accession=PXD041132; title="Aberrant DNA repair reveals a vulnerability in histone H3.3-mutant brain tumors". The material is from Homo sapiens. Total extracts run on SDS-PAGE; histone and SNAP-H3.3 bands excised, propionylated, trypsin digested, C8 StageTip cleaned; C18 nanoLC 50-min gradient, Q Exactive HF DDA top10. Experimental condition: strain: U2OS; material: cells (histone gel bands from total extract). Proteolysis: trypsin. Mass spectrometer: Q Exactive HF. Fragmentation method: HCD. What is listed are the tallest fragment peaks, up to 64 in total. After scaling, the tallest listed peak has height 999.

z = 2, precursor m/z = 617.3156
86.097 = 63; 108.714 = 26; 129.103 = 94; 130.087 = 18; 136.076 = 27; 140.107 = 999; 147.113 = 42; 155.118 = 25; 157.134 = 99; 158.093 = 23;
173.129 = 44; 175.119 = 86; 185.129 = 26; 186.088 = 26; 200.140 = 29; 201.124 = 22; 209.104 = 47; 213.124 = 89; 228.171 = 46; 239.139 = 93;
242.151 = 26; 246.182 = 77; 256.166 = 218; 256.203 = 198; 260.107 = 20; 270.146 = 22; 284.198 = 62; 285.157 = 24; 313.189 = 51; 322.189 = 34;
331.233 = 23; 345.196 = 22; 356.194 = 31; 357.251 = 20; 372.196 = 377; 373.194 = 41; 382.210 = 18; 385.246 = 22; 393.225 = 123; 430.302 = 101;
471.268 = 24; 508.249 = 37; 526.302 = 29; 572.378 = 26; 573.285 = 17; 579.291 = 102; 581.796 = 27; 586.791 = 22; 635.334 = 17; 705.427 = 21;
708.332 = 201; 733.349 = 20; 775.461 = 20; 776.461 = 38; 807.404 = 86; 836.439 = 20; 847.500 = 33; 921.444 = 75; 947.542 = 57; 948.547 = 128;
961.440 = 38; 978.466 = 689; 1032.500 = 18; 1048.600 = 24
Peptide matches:
1. AK[Propionyl]GNVEADAFR, probability 90%
Chemical formula: C53H84N16O18 | Theoretical neutral mass: 1232.6150 Da | Mass error: +1.4 ppm | Matched intensity: 39% | Backbone bonds with an ion: 10 of 10 | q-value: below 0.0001 | Organism: Homo sapiens
Annotated peaks:
86.097 = 63 ?; 108.714 = 26 ?; 129.103 = 94 ?; 130.087 = 18 ?; 136.076 = 27 ?; 140.107 = 999 ?; 147.113 = 42 ?; 155.118 = 25 ?; 157.134 = 99 ?; 158.093 = 23 y1-NH3;
173.129 = 44 ?; 175.119 = 86 y1; 185.129 = 26 ?; 186.088 = 26 ?; 200.140 = 29 ?; 201.124 = 22 ?; 209.104 = 47 ?; 213.124 = 89 ?; 228.171 = 46 a2; 239.139 = 93 b2-NH3;
242.151 = 26 ?; 246.182 = 77 ?; 256.166 = 218 b2; 256.203 = 198 ?; 260.107 = 20 ?; 270.146 = 22 ?; 284.198 = 62 ?; 285.157 = 24 ?; 313.189 = 51 b3; 322.189 = 34 y2;
331.233 = 23 ?; 345.196 = 22 ?; 356.194 = 31 K[Propionyl]GN internal; 357.251 = 20 ?; 372.196 = 377 ?; 373.194 = 41 ?; 382.210 = 18 ?; 385.246 = 22 ?; 393.225 = 123 y3; 430.302 = 101 ?;
471.268 = 24 ?; 508.249 = 37 y4; 526.302 = 29 b5; 572.378 = 26 ?; 573.285 = 17 y10-NH3^2; 579.291 = 102 y5; 581.796 = 27 y10^2; 586.791 = 22 ?; 635.334 = 17 ?; 705.427 = 21 ?;
708.332 = 201 y6; 733.349 = 20 ?; 775.461 = 20 ?; 776.461 = 38 ?; 807.404 = 86 y7; 836.439 = 20 ?; 847.500 = 33 ?; 921.444 = 75 y8; 947.542 = 57 ?; 948.547 = 128 ?;
961.440 = 38 y9-NH3; 978.466 = 689 y9; 1032.500 = 18 ?; 1048.600 = 24 ?